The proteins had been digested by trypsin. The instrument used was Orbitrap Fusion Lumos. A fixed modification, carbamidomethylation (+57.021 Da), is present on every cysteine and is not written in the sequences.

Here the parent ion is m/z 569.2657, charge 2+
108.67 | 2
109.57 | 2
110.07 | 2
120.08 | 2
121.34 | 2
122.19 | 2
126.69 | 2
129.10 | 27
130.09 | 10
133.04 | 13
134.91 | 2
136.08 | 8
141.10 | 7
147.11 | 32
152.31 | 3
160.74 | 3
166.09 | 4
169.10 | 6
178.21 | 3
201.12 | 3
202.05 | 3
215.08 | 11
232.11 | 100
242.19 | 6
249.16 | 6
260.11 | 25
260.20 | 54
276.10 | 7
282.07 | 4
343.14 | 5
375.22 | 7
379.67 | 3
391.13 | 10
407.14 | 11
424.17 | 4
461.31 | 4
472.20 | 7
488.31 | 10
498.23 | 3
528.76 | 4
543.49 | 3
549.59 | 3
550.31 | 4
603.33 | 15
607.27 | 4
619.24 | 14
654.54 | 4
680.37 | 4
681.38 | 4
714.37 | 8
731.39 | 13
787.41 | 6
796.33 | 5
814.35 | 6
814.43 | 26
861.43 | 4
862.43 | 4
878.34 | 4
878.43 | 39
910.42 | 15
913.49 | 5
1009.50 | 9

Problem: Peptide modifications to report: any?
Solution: Yes; oxidation on M3.

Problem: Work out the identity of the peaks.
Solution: y1 (147.11), y2 (260.20), y3 (375.22), y4 (488.31), y5 (603.33), y6 (731.39), y7 (878.43), b2 (260.11), b3 (407.14), b7 (878.34), y1-H2O (129.10), y1-NH3 (130.09), y2-H2O (242.19), y6-NH3 (714.37), y7-CH4SO (814.43), y8-CH4SO (913.49), b3-CH4SO (343.14), a1 (133.04), a2 (232.11), internal-M[Oxidation]Q (276.10), internal-M[Oxidation]QD (391.13), internal-QDLD (472.20)

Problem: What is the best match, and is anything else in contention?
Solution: CVM[Oxidation]QDLDIK (prob. 0.99)